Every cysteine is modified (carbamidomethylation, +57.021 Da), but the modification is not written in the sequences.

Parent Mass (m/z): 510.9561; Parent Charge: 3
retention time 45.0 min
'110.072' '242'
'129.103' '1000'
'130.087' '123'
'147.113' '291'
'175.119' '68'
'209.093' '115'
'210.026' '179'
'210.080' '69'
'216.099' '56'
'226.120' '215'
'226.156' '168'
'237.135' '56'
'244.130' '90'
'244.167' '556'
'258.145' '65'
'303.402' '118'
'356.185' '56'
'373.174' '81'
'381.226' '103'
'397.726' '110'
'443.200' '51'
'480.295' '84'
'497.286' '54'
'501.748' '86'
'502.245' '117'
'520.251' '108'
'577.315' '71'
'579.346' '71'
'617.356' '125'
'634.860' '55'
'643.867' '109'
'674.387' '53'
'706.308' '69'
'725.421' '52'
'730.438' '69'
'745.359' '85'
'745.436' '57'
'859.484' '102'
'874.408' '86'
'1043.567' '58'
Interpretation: SQNLEKTLQ(+0.98)VIEK, probable, 85%; or another sequence or form, outside chance, 15%
Modifications: deamidation on Q9
Chemical formula: C66H115N17O24
Calculated monoisotopic mass: 1529.8301 Da
Error: +10.7 ppm
Explained intensity: 34%
Cleavages seen: 5 of 12
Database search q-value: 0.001
Measured neutral mass: 1529.846 Da
Order not shown by the fragments: S1-Q2, N3-E5, K6-T7, Q9-E12
Peak assignments:
y1-H2O 129.103
y1 147.113
y5 617.356
y1-NH3 130.087
y8^2+ 480.295
y6 730.438
y2-H2O 258.145
b2 216.099

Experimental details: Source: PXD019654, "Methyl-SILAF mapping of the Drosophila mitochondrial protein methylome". The sample was prepared from Drosophila melanogaster. For digestion, trypsin was used. The technique used to fragment the peptides was HCD.